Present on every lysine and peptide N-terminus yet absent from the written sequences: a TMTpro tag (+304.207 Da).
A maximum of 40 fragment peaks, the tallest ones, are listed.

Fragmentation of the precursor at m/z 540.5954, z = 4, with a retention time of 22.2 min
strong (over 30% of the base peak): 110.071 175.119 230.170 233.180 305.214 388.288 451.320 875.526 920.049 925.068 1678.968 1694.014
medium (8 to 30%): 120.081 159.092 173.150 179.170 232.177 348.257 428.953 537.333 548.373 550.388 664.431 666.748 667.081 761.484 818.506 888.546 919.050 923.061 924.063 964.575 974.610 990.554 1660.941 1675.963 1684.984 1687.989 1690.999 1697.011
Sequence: KKDGGPNVK (confidence 99%)
PTMs: only the fixed ones; Chemical formula: C72[13C]28H171N17[15N]8O25; Error: -2.6 ppm; Bonds covered: 7 of 8; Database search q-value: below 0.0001; Protein match: SWI/SNF complex subunit SMARCC2 (SMARCC2, Q8TAQ2); Position in protein: 5-13; Order not shown by the fragments: K1-K2
Assigned peaks: intact tag at 305.214, b3³⁺ at 428.953, y1 at 451.320, b7³⁺ at 537.333, y2 at 550.388, y3 at 664.431, y4 at 761.484, y5 at 818.506, y6 at 875.526, y7 at 990.554

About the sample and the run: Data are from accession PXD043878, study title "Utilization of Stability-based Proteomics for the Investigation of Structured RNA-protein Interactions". Organism(s): Homo sapiens. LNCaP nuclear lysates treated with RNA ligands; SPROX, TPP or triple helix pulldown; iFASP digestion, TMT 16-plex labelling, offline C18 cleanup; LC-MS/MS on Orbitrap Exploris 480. Conditions of this sample: strain: LNCaP; material: nuclear lysate. The protein sample was treated with trypsin for digestion. For these measurements the instrument was Orbitrap Exploris 480 and fragmentation was done by HCD.